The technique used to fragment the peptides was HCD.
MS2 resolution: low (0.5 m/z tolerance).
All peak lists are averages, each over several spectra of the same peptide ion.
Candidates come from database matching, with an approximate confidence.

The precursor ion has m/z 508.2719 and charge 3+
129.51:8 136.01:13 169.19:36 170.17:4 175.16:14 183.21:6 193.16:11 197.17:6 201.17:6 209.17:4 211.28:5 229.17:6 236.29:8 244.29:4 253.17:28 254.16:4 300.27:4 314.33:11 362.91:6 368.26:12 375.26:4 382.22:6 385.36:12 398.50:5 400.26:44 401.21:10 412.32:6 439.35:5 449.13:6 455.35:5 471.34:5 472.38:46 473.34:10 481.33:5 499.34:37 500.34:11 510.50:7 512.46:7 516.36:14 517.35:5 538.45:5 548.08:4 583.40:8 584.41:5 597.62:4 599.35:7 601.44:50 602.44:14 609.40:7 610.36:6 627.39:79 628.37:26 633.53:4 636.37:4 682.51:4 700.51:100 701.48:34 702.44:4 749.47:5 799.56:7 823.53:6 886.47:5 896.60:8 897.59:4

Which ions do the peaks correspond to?
* 175.16 = y1+
* 193.16 = y3++
* 253.17 = b2+
* 314.33 = b5++
* 362.91 = b6++
* 368.26 = y3-NH3+
* 382.22 = b3-H2O+
* 385.36 = y3+
* 400.26 = b3+
* 401.21 = b3+ 13C
* 412.32 = b7++
* 455.35 = y4-NH3+
* 471.34 = a4+
* 472.38 = y4+
* 473.34 = y4+ 13C
* 481.33 = b4-H2O+
* 499.34 = b4+
* 500.34 = b4+ 13C
* 583.40 = y5-H2O+
* 601.44 = y5+
* 602.44 = y5+ 13C
* 627.39 = b5+
* 628.37 = b5+ 13C
* 682.51 = y6-H2O+
* 700.51 = y6+
* 701.48 = y6+ 13C
* 799.56 = y7+
* 823.53 = b7+
* 896.60 = y8+
* 897.59 = y8+ 13C

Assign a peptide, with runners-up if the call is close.
DHFVQPVVESPLR
Reliability: confident

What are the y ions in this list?
y1, y3, y4, y5, y6, y7 and y8.

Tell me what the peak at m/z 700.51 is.
m/z 700.51 is labelled y6+, which refers to the last 6 residues (VESPLR), charge 1+.

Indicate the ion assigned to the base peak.
m/z: 700.51 | Ion: y6+ | Description: the last 6 residues (VESPLR), charge 1+